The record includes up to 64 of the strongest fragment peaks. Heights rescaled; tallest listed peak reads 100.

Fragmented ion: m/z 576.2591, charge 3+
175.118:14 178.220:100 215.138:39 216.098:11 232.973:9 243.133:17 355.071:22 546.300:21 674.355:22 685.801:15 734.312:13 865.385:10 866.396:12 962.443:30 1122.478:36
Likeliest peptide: LENTFC[Carbamidomethyl]C[Carbamidomethyl]QQK[GG]ER (confidence 99%)
Monoisotopic mass: 1725.7563 Da; Backbone bonds with an ion: 7 of 11; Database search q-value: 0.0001; From protein: Protein diaphanous homolog 3 (DIAPH3, Q9NSV4); Position in protein: 682-693; Species: Homo sapiens; Order taken from the database: L1-E2, T4-F5, C7-Q8, K10-E11
Labelled peaks: 215.138: a2, 1122.478: y7, 962.443: y6, 674.355: y4, 546.300: y3, 243.133: b2, 685.801: y9^2, 175.118: y1, 734.312: y10-17^2, 216.098: int(NT)

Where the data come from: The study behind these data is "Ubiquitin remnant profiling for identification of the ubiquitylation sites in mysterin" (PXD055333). Sampled organism(s): Homo sapiens. Protein cleavage by trypsin. Spectra from Orbitrap Fusion Lumos, fragmentation method HCD.